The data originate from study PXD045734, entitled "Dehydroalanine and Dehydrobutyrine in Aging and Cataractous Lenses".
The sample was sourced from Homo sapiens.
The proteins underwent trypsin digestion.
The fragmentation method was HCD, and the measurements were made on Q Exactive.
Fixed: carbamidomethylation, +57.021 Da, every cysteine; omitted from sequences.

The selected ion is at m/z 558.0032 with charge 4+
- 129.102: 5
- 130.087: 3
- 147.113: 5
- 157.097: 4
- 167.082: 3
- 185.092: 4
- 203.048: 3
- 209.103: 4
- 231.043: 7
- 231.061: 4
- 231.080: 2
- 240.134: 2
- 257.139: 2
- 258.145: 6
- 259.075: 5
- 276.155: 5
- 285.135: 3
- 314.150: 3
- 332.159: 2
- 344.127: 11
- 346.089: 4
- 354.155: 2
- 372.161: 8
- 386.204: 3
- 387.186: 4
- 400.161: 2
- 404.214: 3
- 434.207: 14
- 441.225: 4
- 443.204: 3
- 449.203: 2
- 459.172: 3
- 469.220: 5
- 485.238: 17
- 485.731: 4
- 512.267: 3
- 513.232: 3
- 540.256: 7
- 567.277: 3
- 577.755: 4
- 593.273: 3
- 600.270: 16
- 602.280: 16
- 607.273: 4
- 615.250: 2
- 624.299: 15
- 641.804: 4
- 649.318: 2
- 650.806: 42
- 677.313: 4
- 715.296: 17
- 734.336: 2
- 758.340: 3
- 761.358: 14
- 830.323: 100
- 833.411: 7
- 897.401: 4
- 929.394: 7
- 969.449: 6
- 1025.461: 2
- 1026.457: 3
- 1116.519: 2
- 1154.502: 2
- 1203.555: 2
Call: M[Oxidation]E[Dehydrated]IIDDDVPSFHAHGYQEK, probability 0.85
Modifications: oxidation on M1 and dehydration on E2
Chemical formula: C98H141N25O33S
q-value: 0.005
From protein: Beta-crystallin B2 (CRYBB2, P43320)
Position in protein: 122-140
Protein's organism: Homo sapiens
Order not fixed by the main ion series: M1-E2, H12-A13
Ions assigned:
- 129.102: 5 y1-H2O
- 130.087: 3 y1-NH3
- 147.113: 5 y1
- 157.097: 4 internal-PS-CO
- 167.082: 3 internal-PS-H2O
- 185.092: 4 internal-PS
- 203.048: 3 ?
- 209.103: 4 internal-HA
- 231.043: 7 ?
- 231.061: 4 internal-DD
- 231.080: 2 a2
- 240.134: 2 ?
- 257.139: 2 internal-FH-CO
- 258.145: 6 y2-H2O
- 259.075: 5 b2
- 276.155: 5 y2
- 285.135: 3 internal-FH
- 314.150: 3 internal-PSF-H2O
- 332.159: 2 internal-PSF
- 344.127: 11 ?
- 346.089: 4 internal-DDD
- 354.155: 2 ?
- 372.161: 8 b3
- 386.204: 3 y3-H2O
- 387.186: 4 y3-NH3
- 400.161: 2 ?
- 404.214: 3 y3
- 434.207: 14 y11+++
- 441.225: 4 ?
- 443.204: 3 internal-SFHA
- 449.203: 2 ?
- 459.172: 3 internal-IDDD
- 469.220: 5 internal-PSFH
- 485.238: 17 b4
- 485.731: 4 ?
- 512.267: 3 ?
- 513.232: 3 ?
- 540.256: 7 internal-PSFHA
- 567.277: 3 y4
- 577.755: 4 ?
- 593.273: 3 y10-H2O++
- 600.270: 16 b5
- 602.280: 16 y10++
- 607.273: 4 y5-NH3
- 615.250: 2 ?
- 624.299: 15 y5
- 641.804: 4 y11-H2O++
- 649.318: 2 ?
- 650.806: 42 y11++
- 677.313: 4 internal-PSFHAH
- 715.296: 17 b6
- 734.336: 2 ?
- 758.340: 3 ?
- 761.358: 14 y6
- 830.323: 100 b7
- 833.411: 7 ?
- 897.401: 4 ?
- 929.394: 7 b8
- 969.449: 6 y8
- 1025.461: 2 ?
- 1026.457: 3 ?
- 1116.519: 2 y9
- 1154.502: 2 ?
- 1203.555: 2 y10